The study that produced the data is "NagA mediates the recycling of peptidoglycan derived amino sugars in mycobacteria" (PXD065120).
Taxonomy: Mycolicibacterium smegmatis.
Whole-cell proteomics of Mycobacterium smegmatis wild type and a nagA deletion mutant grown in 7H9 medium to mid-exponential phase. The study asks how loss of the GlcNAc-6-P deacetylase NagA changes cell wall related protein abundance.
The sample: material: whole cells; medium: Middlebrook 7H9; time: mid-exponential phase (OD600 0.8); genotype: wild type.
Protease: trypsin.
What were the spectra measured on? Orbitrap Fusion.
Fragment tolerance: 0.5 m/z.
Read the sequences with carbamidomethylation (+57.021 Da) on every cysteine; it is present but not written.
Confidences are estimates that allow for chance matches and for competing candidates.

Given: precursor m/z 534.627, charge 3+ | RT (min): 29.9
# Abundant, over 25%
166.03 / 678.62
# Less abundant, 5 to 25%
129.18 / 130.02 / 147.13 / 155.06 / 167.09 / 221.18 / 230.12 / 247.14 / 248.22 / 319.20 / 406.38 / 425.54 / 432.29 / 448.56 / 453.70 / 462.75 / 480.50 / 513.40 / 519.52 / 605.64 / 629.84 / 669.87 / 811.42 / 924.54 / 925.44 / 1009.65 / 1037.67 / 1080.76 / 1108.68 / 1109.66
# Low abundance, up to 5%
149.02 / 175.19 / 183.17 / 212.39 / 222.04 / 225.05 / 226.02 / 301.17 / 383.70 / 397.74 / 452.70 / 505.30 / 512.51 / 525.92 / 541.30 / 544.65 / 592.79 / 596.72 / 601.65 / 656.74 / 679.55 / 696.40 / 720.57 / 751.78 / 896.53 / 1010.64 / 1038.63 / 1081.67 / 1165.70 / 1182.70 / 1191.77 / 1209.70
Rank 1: VM[+15.9949]PGNRPTTSILATK - confident
Mods: oxidation on M2
Chemical formula: C68H120N20O22S
Theoretical neutral mass: 1600.8607 Da
Order not shown by the fragments: V1-M2, N5-I11
Peak annotations:
129.18: y1-H2O
147.13: y1
230.12: y2-H2O or b2-NH3
247.14: b2
248.22: y2
301.17: y3-H2O
319.20: y3
432.29: y4
601.65: y11²⁺
629.84: y12²⁺
678.62: y13²⁺